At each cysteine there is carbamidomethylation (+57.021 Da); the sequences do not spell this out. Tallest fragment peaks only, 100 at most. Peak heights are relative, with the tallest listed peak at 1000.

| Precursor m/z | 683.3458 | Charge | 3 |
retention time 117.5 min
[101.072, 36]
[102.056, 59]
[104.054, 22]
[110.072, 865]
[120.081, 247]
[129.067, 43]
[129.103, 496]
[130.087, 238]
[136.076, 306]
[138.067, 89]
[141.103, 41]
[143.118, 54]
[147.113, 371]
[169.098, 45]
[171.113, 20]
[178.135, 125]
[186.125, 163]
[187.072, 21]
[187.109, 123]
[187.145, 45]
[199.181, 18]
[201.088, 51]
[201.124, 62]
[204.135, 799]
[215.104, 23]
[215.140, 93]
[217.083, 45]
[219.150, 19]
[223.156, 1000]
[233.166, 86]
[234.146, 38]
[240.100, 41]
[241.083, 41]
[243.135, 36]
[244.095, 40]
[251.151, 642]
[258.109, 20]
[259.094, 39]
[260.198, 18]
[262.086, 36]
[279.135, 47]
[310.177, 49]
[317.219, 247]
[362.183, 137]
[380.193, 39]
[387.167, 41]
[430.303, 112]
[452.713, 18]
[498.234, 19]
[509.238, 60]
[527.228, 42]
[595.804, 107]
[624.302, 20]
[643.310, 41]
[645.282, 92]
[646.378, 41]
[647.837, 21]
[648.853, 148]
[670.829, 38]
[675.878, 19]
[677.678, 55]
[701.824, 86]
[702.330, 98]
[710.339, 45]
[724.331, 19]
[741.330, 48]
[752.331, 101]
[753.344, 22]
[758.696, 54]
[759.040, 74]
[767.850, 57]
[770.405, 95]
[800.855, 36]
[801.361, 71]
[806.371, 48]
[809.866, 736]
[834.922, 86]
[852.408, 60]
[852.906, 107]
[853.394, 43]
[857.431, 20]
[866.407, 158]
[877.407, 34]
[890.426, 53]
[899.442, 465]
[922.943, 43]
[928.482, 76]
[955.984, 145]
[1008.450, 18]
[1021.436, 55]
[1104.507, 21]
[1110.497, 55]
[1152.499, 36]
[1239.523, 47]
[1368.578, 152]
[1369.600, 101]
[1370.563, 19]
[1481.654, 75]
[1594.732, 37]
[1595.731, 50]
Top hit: HIEEGGESRYMITDIIGK - 99%
Chemical formula: C88H142N24O30S
Monoisotopic mass: 2047.0044 Da
Precursor error: +5.4 ppm
Organism: Homo sapiens
Fragment matches:
y1	147.113
y2	204.135
y3	317.219
y4	430.303
y6	646.378
y11++	648.853
y14++	770.405
y15++	834.922
y16++	899.442
y17++	955.984
b2	251.151
b3	380.193
b4	509.238
b7	752.331
b9++	498.234
b11++	645.282
b12++	701.824
b14++	809.866
b15++	866.407
b16++	922.943
y1-H2O	129.103
y1-NH3	130.087
y2-H2O	186.125
y2-NH3	187.109
y16-H2O++	890.426
b3-H2O	362.183
b14-H2O++	800.855
b14-NH3++	801.361
a2	223.156
a7	724.331
p-NH3+++	677.678
int IG-CO	143.118
int IG	171.113
int EG	187.072
int IT-CO	187.145
int IT	215.140
int ES	217.083
int EE-H2O	241.083
int IE	243.135
int EGG	244.095
int EE	259.094
imm(E)	102.056
imm(M)	104.054
imm(H)	110.072
imm(Y)	136.076
b12++ isotope	702.330

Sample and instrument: Taxonomy: Homo sapiens. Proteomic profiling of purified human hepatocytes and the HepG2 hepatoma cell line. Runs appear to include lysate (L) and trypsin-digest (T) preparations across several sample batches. Sample details: method: Q Exactive, LC-MS/MS. The digest was prepared with trypsin. Fragmentation type: HCD.